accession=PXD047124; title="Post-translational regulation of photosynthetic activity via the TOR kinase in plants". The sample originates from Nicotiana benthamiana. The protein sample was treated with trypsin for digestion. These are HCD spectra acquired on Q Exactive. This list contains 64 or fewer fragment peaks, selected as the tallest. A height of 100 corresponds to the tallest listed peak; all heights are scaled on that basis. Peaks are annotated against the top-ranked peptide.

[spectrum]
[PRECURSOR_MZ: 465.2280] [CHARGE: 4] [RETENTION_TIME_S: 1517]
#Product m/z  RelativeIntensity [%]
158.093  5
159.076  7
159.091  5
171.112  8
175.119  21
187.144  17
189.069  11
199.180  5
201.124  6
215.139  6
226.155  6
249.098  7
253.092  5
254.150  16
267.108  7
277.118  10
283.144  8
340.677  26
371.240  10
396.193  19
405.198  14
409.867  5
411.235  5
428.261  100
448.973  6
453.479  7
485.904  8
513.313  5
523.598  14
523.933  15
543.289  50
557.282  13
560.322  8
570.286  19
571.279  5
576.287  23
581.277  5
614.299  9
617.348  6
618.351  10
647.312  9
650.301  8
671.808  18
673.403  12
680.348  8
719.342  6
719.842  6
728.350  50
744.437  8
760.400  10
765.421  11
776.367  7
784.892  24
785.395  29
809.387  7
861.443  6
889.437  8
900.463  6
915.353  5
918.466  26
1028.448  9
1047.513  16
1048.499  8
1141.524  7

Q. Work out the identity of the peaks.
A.
175.12 y(1) +R
371.24 y(3) +PV
428.26 y(4) +G
543.29 y(5) +D
680.35 y(6) +H
340.68 y(6)++
809.39 y(7) +E
405.20 y(7)++
614.30 y(10)++ +RFD
409.87 y(10)+++
671.81 y(11)++ +D
728.35 y(12)++ +I
485.90 y(12)+++
784.89 y(13)++ +L
523.60 y(13)+++
557.28 y(14)+++ +T
576.29 y(15)+++ +G
189.07 b(2) +MG
158.09 y(1)-NH3
411.24 y(4)-NH3
396.19 y(7)-H2O++
719.34 y(12)-H2O++
719.84 y(12)-NH3++
159.08 internal-GT
187.14 internal-TL-CO
215.14 internal-TL
249.10 internal-EH-H2O
253.09 internal-HD
254.15 internal-GPV
267.11 internal-EH
523.93 y(13)+++ isotope
785.40 y(13)++ isotope

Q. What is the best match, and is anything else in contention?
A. MGTLIDRFDEHDGPVR
Confidence: 99%

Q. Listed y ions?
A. y1, y3, y4, y5, y6, y7, y10, y11, y12, y13, y14 and y15.